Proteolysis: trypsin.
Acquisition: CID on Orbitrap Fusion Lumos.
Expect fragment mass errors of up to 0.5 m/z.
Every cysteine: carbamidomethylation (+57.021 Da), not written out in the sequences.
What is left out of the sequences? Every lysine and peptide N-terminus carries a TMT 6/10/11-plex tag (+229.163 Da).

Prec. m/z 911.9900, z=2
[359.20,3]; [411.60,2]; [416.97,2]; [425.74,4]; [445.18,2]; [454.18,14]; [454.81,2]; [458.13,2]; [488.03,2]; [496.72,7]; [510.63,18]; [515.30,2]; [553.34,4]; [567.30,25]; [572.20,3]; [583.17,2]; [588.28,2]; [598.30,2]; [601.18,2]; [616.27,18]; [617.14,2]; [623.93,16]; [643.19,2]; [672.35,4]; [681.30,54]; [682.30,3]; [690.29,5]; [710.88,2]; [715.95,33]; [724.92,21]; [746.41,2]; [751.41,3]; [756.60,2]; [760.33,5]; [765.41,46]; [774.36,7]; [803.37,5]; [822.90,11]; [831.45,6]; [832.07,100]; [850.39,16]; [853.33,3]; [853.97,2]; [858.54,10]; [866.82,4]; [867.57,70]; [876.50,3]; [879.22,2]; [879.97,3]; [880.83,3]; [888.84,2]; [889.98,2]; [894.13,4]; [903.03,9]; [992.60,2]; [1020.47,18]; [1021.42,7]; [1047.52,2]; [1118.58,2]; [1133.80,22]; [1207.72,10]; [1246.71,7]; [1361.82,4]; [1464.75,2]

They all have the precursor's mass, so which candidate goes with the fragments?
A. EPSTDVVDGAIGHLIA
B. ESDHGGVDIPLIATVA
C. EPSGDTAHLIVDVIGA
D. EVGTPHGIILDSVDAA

D fits best.

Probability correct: 0.99
Matched peaks: {"832.07": "b14++", "867.57": "b15++", "681.30": "b11++", "765.41": "b13-H2O++", "715.95": "b12-H2O++", "567.30": "b9++", "1133.80": "b9", "724.92": "b12++", "510.63": "b8++", "1020.47": "b8", "616.27": "b4", "850.39": "b6", "623.93": "b10++", "822.90": "b14-H2O++", "1207.72": "y12", "858.54": "b15-H2O++", "903.03": "precursor-H2O++", "774.36": "b13++", "1021.42": "b8 M+1", "1246.71": "b10", "803.37": "y8", "690.29": "y7", "1361.82": "b11", "359.20": "b1", "588.28": "a4", "992.60": "a8", "617.14": "b4 M+1", "515.30": "b3", "598.30": "b4-H2O"}